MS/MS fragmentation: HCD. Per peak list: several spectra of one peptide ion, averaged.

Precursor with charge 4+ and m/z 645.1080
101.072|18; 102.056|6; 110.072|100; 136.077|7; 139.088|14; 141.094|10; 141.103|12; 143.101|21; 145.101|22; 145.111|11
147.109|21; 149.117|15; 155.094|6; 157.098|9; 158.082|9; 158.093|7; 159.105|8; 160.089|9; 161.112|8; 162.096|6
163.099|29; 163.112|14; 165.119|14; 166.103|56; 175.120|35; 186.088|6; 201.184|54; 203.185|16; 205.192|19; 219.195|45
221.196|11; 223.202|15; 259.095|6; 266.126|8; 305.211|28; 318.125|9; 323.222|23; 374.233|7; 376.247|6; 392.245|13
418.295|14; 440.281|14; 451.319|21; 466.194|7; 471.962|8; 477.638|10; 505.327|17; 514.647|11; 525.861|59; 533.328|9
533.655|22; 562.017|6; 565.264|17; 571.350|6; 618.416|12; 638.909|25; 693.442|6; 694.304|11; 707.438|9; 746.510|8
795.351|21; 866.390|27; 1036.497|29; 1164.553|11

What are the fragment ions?
175.120 is y1+ | 466.194 is y3+ | 565.264 is y4+ | 694.304 is y5+ | 795.351 is y6+ | 866.390 is y7+ | 1036.497 is y9+ | 1164.553 is y10+ | 392.245 is b1+ | 505.327 is b2+ | 618.416 is b3+ | 525.861 is b4++ | 638.909 is b6++ | 707.438 is b7++ | 471.962 is b7+++ | 514.647 is b8+++ | 533.655 is b9+++ | 571.350 is b10+++ | 158.093 is y1-NH3+ | 318.125 is y2-NH3+ | 186.088 is QG internal | 266.126 is HQ internal | 101.072 is imm(Q) | 102.056 is imm(E) | 110.072 is imm(H) | 305.211 is tag ion

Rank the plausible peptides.
(itraq8)-SLLK(itraq8)PEHQGLATEVMC(cam)R
Conf.: 0.99

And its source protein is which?
Selenide, water dikinase (selD, P16456), residues 192 to 208.

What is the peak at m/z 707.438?
What appears at m/z 707.438 is b7++, namely the first 7 residues (SLLKPEH), charge 2+.

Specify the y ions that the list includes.
y1, y3, y4, y5, y6, y7, y9 and y10.